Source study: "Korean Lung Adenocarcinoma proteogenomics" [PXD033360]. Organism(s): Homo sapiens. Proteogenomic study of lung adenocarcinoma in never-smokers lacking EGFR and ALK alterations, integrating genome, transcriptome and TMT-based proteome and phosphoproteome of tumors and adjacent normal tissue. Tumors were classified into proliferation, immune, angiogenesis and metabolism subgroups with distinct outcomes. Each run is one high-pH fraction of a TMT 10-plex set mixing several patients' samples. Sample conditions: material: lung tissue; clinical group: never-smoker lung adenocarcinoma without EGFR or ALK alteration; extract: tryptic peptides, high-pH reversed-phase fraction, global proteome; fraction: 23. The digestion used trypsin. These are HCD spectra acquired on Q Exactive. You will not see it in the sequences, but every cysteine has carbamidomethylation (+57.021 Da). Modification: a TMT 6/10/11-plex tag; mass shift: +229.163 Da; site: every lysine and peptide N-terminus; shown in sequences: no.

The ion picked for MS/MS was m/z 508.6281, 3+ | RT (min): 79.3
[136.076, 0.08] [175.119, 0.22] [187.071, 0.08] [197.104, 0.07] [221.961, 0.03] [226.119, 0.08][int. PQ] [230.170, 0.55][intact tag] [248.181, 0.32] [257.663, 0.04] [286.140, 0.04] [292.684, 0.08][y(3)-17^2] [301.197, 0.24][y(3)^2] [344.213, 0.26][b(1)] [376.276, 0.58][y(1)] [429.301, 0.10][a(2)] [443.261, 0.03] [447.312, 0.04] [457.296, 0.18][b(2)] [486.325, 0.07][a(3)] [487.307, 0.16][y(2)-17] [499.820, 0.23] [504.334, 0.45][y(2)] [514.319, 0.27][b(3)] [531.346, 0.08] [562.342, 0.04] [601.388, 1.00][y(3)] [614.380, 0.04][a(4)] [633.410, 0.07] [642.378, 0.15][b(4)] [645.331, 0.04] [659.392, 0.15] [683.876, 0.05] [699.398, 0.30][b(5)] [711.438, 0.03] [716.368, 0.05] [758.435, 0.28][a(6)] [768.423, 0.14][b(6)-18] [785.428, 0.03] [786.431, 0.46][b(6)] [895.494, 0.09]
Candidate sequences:
- NIGQGSHPQK [99%]
Precursor mass error: +0.2 ppm | Share of listed intensity explained: 75% | Cleavages seen: 9 of 9 | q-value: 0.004 | Source protein: Filamin-B (FLNB, O75369) | Location: 735-744 | Measured neutral mass: 1522.862 Da